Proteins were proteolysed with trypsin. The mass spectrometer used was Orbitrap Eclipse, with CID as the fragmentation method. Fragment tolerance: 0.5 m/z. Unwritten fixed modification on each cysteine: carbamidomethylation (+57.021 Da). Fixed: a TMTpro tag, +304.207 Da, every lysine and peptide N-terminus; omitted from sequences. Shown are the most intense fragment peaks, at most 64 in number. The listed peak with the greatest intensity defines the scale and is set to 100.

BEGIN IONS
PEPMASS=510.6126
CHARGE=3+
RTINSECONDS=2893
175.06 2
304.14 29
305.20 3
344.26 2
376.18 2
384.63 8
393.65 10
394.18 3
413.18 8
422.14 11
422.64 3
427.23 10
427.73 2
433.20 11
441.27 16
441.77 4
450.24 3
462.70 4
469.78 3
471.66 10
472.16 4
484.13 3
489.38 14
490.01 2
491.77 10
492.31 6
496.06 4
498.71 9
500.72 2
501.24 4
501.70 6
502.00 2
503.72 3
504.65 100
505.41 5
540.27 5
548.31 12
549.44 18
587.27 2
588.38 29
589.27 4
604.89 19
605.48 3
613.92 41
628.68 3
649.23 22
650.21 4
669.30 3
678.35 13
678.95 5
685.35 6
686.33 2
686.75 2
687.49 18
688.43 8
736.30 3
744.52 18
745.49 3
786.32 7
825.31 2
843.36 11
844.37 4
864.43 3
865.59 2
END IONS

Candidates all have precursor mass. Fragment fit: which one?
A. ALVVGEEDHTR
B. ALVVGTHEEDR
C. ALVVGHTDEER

Choice C (ALVVGHTDEER). Series b and y, matched ions: 13 for A, 15 for B and 20 for C.

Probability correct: 0.99
Interpreted peaks: 175.06 is y1 | 304.14 is y2 | 376.18 is b1 | 384.63 is y6-H2O^2 | 393.65 is y6^2 | 422.14 is y7^2 | 433.20 is y3 | 441.27 is b6^2 | 471.66 is y8^2 | 489.38 is b2 | 491.77 is b7^2 | 504.65 is p-H2O^3 | 548.31 is y4 | 549.44 is b8^2 | 588.38 is b3 | 589.27 is b3 13C | 604.89 is b9-H2O^2 | 613.92 is b9^2 | 649.23 is y5 | 650.21 is y5 13C | 678.35 is b10^2 | 687.49 is b4 | 688.43 is b4 13C | 744.52 is b5 | 745.49 is b5 13C | 786.32 is y6 | 825.31 is y7-H2O | 843.36 is y7 | 844.37 is y7 13C